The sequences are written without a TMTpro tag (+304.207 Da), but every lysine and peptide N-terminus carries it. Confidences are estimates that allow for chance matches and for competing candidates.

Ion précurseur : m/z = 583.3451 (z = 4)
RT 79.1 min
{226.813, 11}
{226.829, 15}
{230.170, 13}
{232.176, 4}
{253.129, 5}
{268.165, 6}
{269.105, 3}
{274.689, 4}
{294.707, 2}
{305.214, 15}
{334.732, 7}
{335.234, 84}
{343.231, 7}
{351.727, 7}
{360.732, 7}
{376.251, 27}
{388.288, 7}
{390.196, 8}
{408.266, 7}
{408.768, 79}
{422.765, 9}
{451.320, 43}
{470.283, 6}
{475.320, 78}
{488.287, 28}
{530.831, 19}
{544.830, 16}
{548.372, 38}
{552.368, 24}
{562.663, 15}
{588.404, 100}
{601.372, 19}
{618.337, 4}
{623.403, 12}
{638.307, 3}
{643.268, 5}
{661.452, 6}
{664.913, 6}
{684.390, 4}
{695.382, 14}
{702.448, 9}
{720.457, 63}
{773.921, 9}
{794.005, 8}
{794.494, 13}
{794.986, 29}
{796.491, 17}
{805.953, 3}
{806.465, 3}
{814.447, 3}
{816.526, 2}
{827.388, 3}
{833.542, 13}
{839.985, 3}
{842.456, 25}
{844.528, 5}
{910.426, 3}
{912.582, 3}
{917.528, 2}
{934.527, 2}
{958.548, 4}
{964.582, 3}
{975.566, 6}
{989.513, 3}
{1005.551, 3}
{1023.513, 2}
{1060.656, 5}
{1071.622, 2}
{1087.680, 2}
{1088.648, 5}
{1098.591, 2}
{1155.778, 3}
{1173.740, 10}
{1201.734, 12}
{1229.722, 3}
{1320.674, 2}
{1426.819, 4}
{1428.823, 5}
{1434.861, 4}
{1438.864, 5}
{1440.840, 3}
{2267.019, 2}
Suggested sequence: AVIPVAGLGM[+15.9949]HMLPATK
Confidence: 98%
Chemical formula: C93[13C]14H182N22[15N]4O26S2 | Theoretical neutral mass: 2329.3511 Da | Explained intensity: 42% | Bonds covered: 12 of 16 | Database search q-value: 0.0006 | Measured neutral mass: 2329.351 Da | Order not shown by the fragments: P4-V5, A6-G7, L8-M10
Fragment ions:
y1 +K 451.320
y2 +T 552.368
y3 +A 623.403
y4 +P 720.457
y4++ 360.732
y5 +L 833.542
y6 +M 964.582
y12++ 773.921
b1 +A 376.251
b2 +V 475.320
b3 +I 588.404
b7 912.582
b10 +LGM[+15.9949] 1229.722
b13++ +HML 805.953
y4-H2O 702.448
y4-H2O++ 351.727
y5-H2O++ 408.266
y13-H2O++ 814.447
a10 1201.734
PVA internal 268.165
HM internal 269.105
whole tag 305.214

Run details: Proteins were digested with trypsin. Acquisition instrument: Orbitrap Fusion Lumos.